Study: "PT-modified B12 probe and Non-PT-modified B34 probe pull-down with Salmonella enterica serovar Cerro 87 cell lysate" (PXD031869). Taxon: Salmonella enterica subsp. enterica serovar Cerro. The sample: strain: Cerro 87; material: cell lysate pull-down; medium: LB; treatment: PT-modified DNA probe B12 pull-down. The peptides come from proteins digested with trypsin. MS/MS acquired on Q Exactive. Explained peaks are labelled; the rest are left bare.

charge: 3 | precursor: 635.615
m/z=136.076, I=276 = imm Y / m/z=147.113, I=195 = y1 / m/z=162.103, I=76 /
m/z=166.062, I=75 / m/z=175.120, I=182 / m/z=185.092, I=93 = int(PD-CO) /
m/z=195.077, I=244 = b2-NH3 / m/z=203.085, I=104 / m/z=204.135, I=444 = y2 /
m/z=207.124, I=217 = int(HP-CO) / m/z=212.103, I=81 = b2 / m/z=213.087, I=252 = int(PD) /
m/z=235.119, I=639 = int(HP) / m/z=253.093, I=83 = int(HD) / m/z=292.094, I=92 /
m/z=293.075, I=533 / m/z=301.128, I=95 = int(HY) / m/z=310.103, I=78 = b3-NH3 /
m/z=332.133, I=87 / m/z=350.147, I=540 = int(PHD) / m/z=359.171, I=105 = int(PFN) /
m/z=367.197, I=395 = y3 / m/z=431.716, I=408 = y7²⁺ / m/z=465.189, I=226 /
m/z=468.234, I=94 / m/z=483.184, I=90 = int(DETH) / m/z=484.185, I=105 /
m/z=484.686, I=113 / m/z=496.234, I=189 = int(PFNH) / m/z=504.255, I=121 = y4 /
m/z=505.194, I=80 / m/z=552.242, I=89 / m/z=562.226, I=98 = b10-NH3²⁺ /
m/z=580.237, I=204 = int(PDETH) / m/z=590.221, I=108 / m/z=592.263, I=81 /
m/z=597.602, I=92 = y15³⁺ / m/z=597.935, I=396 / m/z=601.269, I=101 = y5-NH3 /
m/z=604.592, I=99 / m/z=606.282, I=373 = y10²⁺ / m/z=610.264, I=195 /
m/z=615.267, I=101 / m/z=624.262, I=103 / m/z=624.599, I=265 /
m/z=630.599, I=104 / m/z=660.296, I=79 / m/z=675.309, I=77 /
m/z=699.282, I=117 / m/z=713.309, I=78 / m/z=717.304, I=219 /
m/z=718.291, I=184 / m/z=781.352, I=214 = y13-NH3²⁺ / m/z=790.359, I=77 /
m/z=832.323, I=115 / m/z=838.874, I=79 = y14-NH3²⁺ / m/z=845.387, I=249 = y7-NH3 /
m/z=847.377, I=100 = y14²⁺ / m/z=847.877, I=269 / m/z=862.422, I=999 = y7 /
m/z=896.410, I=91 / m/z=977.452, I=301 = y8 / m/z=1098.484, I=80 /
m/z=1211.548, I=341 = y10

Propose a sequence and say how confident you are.
NPDETHPHDPFNHYGK
Reliability: confident, 99%